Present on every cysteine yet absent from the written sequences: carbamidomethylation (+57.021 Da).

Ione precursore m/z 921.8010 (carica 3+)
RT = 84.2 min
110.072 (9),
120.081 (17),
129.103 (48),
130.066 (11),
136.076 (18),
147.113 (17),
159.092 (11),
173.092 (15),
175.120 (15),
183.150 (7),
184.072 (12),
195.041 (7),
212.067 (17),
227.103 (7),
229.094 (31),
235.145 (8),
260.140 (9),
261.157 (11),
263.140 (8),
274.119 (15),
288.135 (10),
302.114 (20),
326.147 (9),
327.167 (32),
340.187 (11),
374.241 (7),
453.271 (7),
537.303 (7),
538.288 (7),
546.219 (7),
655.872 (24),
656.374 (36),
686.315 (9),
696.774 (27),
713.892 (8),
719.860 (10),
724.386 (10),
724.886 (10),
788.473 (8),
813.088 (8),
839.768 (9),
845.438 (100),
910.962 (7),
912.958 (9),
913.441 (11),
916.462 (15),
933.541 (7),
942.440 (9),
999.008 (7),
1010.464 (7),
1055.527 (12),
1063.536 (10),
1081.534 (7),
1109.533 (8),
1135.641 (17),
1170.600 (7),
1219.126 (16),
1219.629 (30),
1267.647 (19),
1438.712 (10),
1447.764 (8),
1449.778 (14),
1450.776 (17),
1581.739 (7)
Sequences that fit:
- NNPPTLEGNYSKPLKEFVEACLNK with an M+1 precursor 90%
Mods: only the fixed ones; Bonds covered: 10 of 23; From protein: Serine/threonine-protein kinase 24 (STK24, Q9Y6E0); Species: Homo sapiens; Neutral mass: 2762.381 Da (M+1 peak); Residues the ladder does not order: T5-L6, G8-K12, P13-K15, E16-C21
Assignments:
* 120.08 = immonium F
* 129.10 = y(1)-H2O
* 136.08 = immonium Y
* 147.11 = y(1)
* 212.07 = b(2)-NH3
* 229.09 = b(2)
* 261.16 = y(2)
* 326.15 = b(3)
* 374.24 = y(3)
* 538.29 = internal-PPTLE
* 724.39 = y(12)(2+)
* 724.89 = y(12)(2+) iso1
* 813.09 = y(21)(3+)
* 845.44 = y(22)(3+)
* 999.01 = y(17)(2+)
* 1063.54 = y(18)(2+)
* 1109.53 = y(9)
* 1170.60 = y(20)(2+)
* 1219.13 = y(21)(2+)
* 1219.63 = y(21)(2+) iso1
* 1267.65 = y(22)(2+)
* 1447.76 = y(12)

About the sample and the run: Organism: Homo sapiens. Recorded for this sample: material: bladder tissue; method: LC-MS/MS, Q Exactive HF. enzyme=trypsin. The method of fragmentation was HCD.